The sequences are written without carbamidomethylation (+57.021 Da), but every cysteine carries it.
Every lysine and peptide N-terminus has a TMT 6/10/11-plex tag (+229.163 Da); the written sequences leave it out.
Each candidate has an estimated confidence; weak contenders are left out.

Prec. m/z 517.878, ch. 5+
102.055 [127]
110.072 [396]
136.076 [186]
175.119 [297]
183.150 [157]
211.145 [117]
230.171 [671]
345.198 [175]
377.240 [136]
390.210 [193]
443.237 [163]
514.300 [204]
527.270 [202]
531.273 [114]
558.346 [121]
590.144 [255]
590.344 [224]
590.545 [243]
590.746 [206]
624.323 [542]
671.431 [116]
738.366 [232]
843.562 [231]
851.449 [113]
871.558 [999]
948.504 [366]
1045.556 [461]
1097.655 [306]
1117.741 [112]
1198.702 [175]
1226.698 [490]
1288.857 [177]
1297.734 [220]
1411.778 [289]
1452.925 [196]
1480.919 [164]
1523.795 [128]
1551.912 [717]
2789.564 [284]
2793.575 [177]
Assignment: FHKPEEANEPPLNPHGSAR
ID confidence: firm, 99%
Lower-ranked matches: none
Mods: only the fixed ones
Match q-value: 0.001
Residues the ladder does not order: P4-E5, G16-A18
Marked peaks: 871.558 [b3] | 230.171 [whole tag] | 624.323 [y6] | 1226.698 [b6] | 1045.556 [y10] | 110.072 [imm. H] | 948.504 [y9] | 1097.655 [b5] | 175.119 [y1] | 1411.778 [b8] | 738.366 [y7] | 843.562 [a3] | 1297.734 [b7] | 514.300 [b2] | 527.270 [y5] | 390.210 [y4] | 1198.702 [a6] | 183.150 [internal PL-CO] | 377.240 [b1] | 1523.795 [b9-NH3] | 102.055 [imm. E] | 211.145 [internal PL] | 851.449 [y8]

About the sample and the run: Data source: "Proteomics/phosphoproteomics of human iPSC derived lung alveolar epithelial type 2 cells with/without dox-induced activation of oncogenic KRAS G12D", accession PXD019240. The material is from Homo sapiens. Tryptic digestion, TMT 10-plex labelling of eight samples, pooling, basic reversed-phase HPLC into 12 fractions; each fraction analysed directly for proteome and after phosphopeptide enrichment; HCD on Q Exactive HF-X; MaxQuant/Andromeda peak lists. Cleaved with trypsin. The instrument in this experiment was Q Exactive HF-X. Note that fragments of known charge are reported as if singly charged.